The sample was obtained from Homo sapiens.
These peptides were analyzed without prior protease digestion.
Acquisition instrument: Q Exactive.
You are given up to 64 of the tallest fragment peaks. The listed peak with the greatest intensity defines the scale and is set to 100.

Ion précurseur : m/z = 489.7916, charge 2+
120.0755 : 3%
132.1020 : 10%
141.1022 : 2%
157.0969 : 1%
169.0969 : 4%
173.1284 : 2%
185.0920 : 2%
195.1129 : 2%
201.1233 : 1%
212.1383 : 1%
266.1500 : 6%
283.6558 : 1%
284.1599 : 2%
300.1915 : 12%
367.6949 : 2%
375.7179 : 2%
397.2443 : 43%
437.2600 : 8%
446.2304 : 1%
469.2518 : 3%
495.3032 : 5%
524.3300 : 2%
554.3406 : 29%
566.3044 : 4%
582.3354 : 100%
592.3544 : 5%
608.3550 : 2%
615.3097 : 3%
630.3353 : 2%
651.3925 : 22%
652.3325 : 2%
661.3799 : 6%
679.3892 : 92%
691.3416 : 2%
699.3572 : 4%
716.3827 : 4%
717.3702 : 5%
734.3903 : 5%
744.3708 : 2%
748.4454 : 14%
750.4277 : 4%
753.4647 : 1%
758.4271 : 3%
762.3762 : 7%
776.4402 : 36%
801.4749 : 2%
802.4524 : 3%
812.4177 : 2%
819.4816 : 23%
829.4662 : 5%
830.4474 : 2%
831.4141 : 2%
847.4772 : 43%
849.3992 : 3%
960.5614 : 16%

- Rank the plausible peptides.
  1. SPRAGLPPAL - 0.99

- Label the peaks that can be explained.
  132.1020 is y1, 141.1022 is int(PA-CO), 157.0969 is a2, 169.0969 is int(PA), 185.0920 is b2, 195.1129 is int(PP), 266.1500 is int(PPA), 300.1915 is y3, 397.2443 is y4, 469.2518 is b5, 495.3032 is int(PRAGL), 554.3406 is a6, 582.3354 is b6, 592.3544 is int(PRAGLP), 651.3925 is a7, 661.3799 is b7-H2O, 679.3892 is b7, 748.4454 is a8, 758.4271 is b8-H2O, 776.4402 is b8, 819.4816 is a9, 829.4662 is b9-H2O, 830.4474 is b9-NH3, 847.4772 is b9